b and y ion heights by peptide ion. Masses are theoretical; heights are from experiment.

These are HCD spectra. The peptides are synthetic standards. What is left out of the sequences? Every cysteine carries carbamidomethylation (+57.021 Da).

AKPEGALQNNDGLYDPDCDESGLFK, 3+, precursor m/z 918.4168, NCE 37
147.113	17	y1
200.139	19	b2
294.181	43	y2
407.265	7	y3
426.235	3	b4
464.287	24	y4
483.256	7	b5
512.265	2	b10 2+
551.319	39	y5
554.293	9	b6
584.253	40	y10 2+
598.289	5	b12 2+
667.377	12	b7
680.361	26	y6
795.388	24	y7
909.479	5	b9
955.419	39	y8
1070.446	35	y9
1138.549	5	b11
1167.499	100	y10
1195.570	14	b12
1282.526	20	y11
1308.654	7	b13
1445.589	9	y12
1586.745	3	b15

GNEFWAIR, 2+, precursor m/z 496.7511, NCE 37
172.072	46	b2
175.119	45	y1
273.163	1	y4 2+
288.203	16	y2
301.114	15	b3
359.240	57	y3
448.183	1	b4
545.319	100	y4
634.262	1	b5
692.388	49	y5
705.299	1	b6
821.430	21	y6

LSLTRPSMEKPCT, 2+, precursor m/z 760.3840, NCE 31
120.066	1	y1
201.123	4	b2
280.096	18	y2
377.149	78	y3
415.255	1	b4
475.210	1	y8 2+
505.244	5	y4
508.266	1	b9 2+
553.260	1	y9 2+
571.356	13	b5
572.313	1	b10 2+
603.784	1	y10 2+
620.840	17	b11 2+
634.286	1	y5
660.326	2	y11 2+
700.855	9	b12 2+
703.842	4	y12 2+
755.441	2	b7
765.327	1	y6
852.359	1	y7
886.482	5	b8
949.412	5	y8
1015.524	23	b9
1105.513	1	y9
1143.619	100	b10
1206.561	2	y10
1319.645	2	y11
1406.677	1	y12

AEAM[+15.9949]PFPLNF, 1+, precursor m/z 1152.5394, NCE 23
272.124	1	b3
280.129	2	y2
419.159	12	b4
490.266	48	y4
516.212	2	b5
637.334	1	y5
663.281	63	b6
734.387	100	y6
760.333	3	b7
873.417	25	b8
881.423	9	y7
952.460	7	y8
987.460	23	b9
1081.502	1	y9

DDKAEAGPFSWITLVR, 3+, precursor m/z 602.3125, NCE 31
175.119	16	y1
274.187	7	y2
387.271	19	y3
392.677	14	b8 2+
394.245	5	y6 2+
430.193	6	b4
488.319	100	y4
559.236	5	b5
559.821	5	y9 2+
601.403	85	y5
630.273	7	b6
687.294	33	b7
787.482	37	y6
874.515	35	y7
931.416	12	b9
1018.448	14	b10
1021.583	6	y8
1204.527	10	b11

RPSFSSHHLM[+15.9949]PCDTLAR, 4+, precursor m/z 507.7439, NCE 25
175.119	4	y1
180.124	1	y3 2+
230.648	3	y4 2+
246.156	13	y2
254.161	1	b2
288.161	1	y5 2+
331.666	1	b6 2+
341.193	1	b3
350.514	5	b9 3+
359.240	22	y3
368.176	1	y6 2+
399.526	38	b10 3+
400.196	10	b7 2+
416.703	47	y7 2+
431.877	2	b11 3+
456.217	1	y11 3+
460.288	29	y4
468.725	19	b8 2+
485.220	3	b12 3+
488.262	3	b4
490.220	3	y8 2+
514.238	2	y13 3+
523.563	20	b13 3+
525.267	29	b9 2+
546.762	1	y9 2+
557.245	10	b14 3+
563.261	1	y14 3+
575.315	54	y5
592.271	1	y15 3+
594.940	1	b15 3+
598.785	100	b10 2+
615.292	1	y10 2+
647.311	2	b11 2+
662.326	1	b6
683.821	2	y11 2+
727.327	6	b12 2+
727.337	6	y12 2+
735.345	7	y6
770.853	2	y13 2+
784.840	9	b13 2+
799.385	4	b7
832.398	18	y7
835.364	3	b14 2+
936.430	1	y16 2+
936.443	1	b8
1049.528	1	b9

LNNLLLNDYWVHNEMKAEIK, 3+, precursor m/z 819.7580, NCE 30
147.113	38	y1
228.134	80	b2
260.197	13	y2
342.177	68	b3
455.261	12	b4
460.277	11	y4
550.282	10	y9 2+
719.412	100	y6
774.387	47	y12 2+
888.922	35	y14 2+
945.464	97	y15 2+
962.498	29	y8
1002.006	67	y16 2+
1058.548	13	y17 2+
1099.539	48	b18 2+
1099.556	48	y9
1384.704	12	y11

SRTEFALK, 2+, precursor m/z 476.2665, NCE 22
147.113	43	y1
260.197	15	y2
331.234	2	y3
346.672	10	b6 2+
403.214	3	b7 2+
474.231	15	b4
478.302	10	y4
621.299	9	b5
692.336	65	b6
708.393	7	y6
805.420	100	b7

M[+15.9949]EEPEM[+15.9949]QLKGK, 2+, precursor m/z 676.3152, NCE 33
147.113	8	y1
204.134	38	y2
277.085	74	b2
332.229	23	y3
406.128	80	b3
445.313	11	y4
473.755	25	y8 2+
538.276	4	y9 2+
573.372	6	y5
602.798	1	y10 2+
632.223	3	b5
720.407	11	y6
779.259	2	b6
849.450	5	y7
907.317	3	b7
946.503	100	y8
1020.401	4	b8
1075.545	20	y9
1204.588	4	y10

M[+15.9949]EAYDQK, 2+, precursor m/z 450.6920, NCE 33
147.113	47	y1
275.171	100	y2
277.085	39	b2
348.122	25	b3
390.198	33	y3
553.262	42	y4
624.299	83	y5

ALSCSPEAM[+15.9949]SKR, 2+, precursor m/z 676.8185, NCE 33
175.119	10	y1
185.128	38	b2
272.160	15	b3
390.246	7	y3
417.711	20	y7 2+
461.227	15	y8 2+
519.223	3	b5
537.281	5	y4
541.242	21	y9 2+
584.758	56	y10 2+
608.318	14	y5
641.300	8	y11 2+
737.361	6	y6
834.414	100	y7
921.446	55	y8
1081.476	15	y9
1168.509	34	y10